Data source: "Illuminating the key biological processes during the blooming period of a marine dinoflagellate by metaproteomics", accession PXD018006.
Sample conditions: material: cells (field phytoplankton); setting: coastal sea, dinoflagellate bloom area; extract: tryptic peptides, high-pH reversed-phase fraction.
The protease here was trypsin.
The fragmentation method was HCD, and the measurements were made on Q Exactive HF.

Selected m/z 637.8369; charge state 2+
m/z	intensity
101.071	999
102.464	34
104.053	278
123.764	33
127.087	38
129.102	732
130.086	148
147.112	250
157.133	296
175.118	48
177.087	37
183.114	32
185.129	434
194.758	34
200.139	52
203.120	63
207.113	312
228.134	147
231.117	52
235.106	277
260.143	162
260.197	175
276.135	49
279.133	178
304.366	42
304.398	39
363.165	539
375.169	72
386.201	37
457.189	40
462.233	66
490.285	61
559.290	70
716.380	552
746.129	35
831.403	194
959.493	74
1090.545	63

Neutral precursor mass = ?
That works out to 1273.659 Da: (m/z − 1.00728) × 2.

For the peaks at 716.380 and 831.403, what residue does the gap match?
Observed difference: 115.023. Matching residue: aspartate (D). Residue mass: 115.027.

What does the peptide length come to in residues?
Length: 11 residues.

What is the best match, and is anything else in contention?
IAMKDPETELK (prob. 0.99)

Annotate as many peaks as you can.
y1 147.112; y2 260.197; y4 490.285; y6 716.380; y7 831.403; y8 959.493; y9 1090.545; b2 185.129; b5 559.290; y1-H2O 129.102; y1-NH3 130.086; a2 157.133; internal MKD 375.169; internal PETE 457.189; Imm-M 104.053